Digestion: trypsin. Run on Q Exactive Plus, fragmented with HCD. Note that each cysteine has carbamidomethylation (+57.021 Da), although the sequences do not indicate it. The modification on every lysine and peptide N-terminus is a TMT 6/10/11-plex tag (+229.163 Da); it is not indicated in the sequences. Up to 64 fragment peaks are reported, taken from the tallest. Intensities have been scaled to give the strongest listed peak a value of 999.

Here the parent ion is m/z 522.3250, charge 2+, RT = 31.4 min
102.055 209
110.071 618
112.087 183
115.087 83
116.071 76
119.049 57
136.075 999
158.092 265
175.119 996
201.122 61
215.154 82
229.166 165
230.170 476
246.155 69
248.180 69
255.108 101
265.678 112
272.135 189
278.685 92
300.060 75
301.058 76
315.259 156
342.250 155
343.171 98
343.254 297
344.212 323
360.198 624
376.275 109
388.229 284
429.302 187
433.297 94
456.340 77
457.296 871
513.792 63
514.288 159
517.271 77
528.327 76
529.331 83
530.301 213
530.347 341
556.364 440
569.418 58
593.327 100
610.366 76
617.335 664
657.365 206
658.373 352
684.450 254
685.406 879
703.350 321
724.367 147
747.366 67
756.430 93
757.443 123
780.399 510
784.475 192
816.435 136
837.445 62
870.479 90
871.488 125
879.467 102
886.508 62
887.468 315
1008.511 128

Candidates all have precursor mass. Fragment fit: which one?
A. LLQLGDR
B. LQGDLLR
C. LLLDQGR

C

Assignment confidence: fairly confident
Fragment ions:
112.087  immonium R-NH3
158.092  y1-NH3
175.119  y1
230.170  intact tag
315.259  a1
343.171  y3-NH3
343.254  b1
360.198  y3
456.340  b2
569.418  b3
684.450  b4